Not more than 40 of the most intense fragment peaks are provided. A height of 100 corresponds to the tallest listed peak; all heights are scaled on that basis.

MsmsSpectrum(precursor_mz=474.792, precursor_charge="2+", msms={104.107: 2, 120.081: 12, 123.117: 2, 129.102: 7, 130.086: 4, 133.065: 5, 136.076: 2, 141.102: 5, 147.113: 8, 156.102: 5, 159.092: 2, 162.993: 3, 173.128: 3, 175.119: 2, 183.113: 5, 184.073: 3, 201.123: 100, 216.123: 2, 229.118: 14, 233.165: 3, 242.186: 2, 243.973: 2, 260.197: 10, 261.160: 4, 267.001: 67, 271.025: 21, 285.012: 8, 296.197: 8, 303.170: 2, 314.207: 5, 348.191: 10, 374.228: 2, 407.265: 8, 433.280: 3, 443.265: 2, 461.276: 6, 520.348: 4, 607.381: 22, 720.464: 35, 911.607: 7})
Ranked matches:
- DIISLFLK 0.99
Chemical formula: C46H77N9O12 | Cleavages seen: 6 of 7 | Protein's organism: Danio rerio | Order taken from the database: D1-I2
Peak labels:
* 147.113 = y1
* 260.197 = y2
* 407.265 = y3
* 520.348 = y4
* 607.381 = y5
* 720.464 = y6
* 229.118 = b2
* 129.102 = y1-18
* 130.086 = y1-17
* 242.186 = y2-18
* 201.123 = a2
* 314.207 = a3
* 233.165 = internal LF-28
* 261.160 = internal LF
* 348.191 = internal SLF
* 461.276 = internal ISLF
* 120.081 = Imm-F

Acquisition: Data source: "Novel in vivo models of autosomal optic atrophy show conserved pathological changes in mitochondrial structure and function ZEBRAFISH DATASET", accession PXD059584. Sample source (organism): Danio rerio. Recorded for this sample: material: larval heads. enzyme=trypsin. Source instrument: Q Exactive. Fragments with a clear isotope pattern were recalculated as singly charged ions.